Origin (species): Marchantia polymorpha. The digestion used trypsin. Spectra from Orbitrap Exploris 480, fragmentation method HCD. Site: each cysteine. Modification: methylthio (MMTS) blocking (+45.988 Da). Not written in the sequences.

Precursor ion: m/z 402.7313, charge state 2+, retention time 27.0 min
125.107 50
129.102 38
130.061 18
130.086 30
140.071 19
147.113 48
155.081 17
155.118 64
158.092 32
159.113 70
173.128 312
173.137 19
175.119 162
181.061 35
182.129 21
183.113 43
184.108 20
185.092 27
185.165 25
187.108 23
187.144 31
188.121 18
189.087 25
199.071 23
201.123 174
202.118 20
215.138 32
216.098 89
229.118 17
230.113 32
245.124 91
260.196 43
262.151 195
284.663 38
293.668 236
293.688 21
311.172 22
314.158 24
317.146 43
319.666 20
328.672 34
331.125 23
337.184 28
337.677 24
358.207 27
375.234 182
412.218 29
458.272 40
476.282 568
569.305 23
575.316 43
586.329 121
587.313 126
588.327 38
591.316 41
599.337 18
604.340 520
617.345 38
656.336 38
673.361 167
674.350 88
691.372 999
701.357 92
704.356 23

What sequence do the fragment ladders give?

The precursor's neutral mass is 803.448 Da, given m/z 402.7313 and charge 2+.

We read the y series from the C-terminus, starting from water plus a proton (19.018):
y1 175.119: +156.101 = R
y2 262.151: +87.032 = S
y3 375.234: +113.083 = L/I
y4 476.282: +101.048 = T
y5 604.340: +128.058 = Q
y6 691.372: +87.032 = S
Delta (MH+ - last y): 113.08 = L/I

We match the spectrum to LSQTLSR, calculated mass 803.450 Da. The ladders do not distinguish L from I.

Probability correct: 99%
Assignments: 175.119 y1 | 262.151 y2 | 375.234 y3 | 476.282 y4 | 604.340 y5 | 691.372 y6 | 201.123 b2 | 158.092 y1-NH3 | 245.124 y2-NH3 | 358.207 y3-NH3 | 458.272 y4-H2O | 586.329 y5-H2O | 587.313 y5-NH3 | 293.668 y5-H2O++ | 673.361 y6-H2O | 674.350 y6-NH3 | 337.184 y6-H2O++ | 337.677 y6-NH3++ | 183.113 b2-H2O | 311.172 b3-H2O | 412.218 b4-H2O | 173.128 a2 | 187.144 int(TL-CO) | 202.118 int(QT-CO) | 215.138 int(TL) | 216.098 int(SQ) | 230.113 int(QT) | 317.146 int(SQT)